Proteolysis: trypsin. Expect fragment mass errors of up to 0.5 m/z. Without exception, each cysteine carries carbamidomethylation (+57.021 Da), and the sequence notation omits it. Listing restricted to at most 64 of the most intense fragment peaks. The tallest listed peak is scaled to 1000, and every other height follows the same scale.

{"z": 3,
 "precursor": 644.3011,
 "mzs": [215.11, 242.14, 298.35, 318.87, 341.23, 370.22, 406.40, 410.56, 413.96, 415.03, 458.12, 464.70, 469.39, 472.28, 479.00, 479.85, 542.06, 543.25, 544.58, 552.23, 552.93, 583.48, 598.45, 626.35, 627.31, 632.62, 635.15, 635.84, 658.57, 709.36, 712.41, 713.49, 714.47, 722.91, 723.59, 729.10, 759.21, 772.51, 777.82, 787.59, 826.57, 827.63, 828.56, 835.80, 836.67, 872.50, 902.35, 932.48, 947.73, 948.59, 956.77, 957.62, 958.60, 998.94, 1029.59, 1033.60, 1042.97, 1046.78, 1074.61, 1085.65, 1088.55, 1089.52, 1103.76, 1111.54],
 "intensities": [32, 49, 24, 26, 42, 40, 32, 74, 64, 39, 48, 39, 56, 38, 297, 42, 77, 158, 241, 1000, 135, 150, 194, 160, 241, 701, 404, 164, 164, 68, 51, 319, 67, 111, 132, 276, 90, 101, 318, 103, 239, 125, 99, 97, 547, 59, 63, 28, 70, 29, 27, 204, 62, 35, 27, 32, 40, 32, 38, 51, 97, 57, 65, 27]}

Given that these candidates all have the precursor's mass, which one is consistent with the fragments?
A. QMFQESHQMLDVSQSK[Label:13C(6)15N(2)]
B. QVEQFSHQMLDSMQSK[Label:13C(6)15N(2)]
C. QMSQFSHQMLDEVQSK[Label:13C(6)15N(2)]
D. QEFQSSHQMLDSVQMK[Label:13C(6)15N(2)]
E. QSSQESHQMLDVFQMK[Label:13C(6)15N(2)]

Answer: C

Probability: 0.99
Labelled peaks: y3 370.22, y7(2+) 413.96, y4 469.39, b8-H2O(2+) 479.00, y9(2+) 543.25, b9-H2O(2+) 544.58, y14-H2O(3+) 552.23, y5 598.45, b11-H2O(2+) 658.57, b6 709.36, y6 713.49, y6 M+1 714.47, b12-H2O(2+) 722.91, y12(2+) 729.10, b13-H2O(2+) 772.51, y7 826.57, y7 M+1 827.63, y14(2+) 836.67, y8 957.62, y8 M+1 958.60, y9 1085.65, b9-NH3 1088.55, b9-NH3 M+1 1089.52